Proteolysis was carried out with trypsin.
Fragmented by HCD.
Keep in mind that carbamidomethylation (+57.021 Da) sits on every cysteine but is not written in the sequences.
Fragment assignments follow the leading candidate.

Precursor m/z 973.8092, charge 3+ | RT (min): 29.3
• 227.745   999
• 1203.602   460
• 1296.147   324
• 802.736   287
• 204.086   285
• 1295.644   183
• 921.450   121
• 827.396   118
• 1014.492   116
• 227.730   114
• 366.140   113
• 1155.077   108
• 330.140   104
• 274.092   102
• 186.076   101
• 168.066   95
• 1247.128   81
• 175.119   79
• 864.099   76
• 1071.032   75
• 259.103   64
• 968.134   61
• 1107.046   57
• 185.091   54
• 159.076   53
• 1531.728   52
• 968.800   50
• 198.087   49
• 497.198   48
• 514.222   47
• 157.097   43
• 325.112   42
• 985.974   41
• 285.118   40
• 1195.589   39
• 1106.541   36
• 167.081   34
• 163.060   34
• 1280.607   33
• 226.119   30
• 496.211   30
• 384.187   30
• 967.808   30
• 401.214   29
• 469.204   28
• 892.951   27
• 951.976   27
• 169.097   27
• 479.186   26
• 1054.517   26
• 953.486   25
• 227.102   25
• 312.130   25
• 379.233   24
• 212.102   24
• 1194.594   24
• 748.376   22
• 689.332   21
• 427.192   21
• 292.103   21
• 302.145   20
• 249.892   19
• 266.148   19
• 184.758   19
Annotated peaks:
- 175.119: y1 +R
- 401.214: y3 +PE
- 827.396: y9
- 1280.607: y13
- 689.332: y14^2+ +P
- 1531.728: y16 +PG
- 892.951: y18^2+ +PR
- 921.450: y19^2+ +G
- 985.974: y20^2+ +E
- 1014.492: y21^2+ +G
- 1071.032: y22^2+ +L
- 1106.541: y23^2+ +A
- 1155.077: y24^2+ +P
- 1203.602: y25^2+ +P
- 1247.128: y26^2+ +S
- 1295.644: y27^2+ +P
- 159.076: b2 +AS
- 330.140: b4 +GN
- 427.192: b5 +P
- 514.222: b6 +S
- 384.187: y3-NH3
- 1194.594: y25-H2O^2+
- 198.087: b3-H2O
- 312.130: b4-H2O
- 496.211: b6-H2O
- 497.198: b6-NH3
- 302.145: a4
- 967.808: parent-H2O^3+
- 968.134: parent-NH3^3+
- 226.119: GAP internal
- 259.103: SGN internal
- 266.148: PPA internal
- 379.233: PPAL internal
- 1107.046: y23^2+ isotope
- 1296.147: y27^2+ isotope
Top candidate: ASGNPSPPALGEGPRPGPPPCVPSGGGAPER
Confidence: high, 99%
Mods: only the fixed ones; Precursor error: -1.2 ppm; Measured neutral mass: 2918.406 Da; Residues the ladder does not order: A1-S2, G3-N4, P14-R15, P16-G17, P19-V22, P23-A28, P29-E30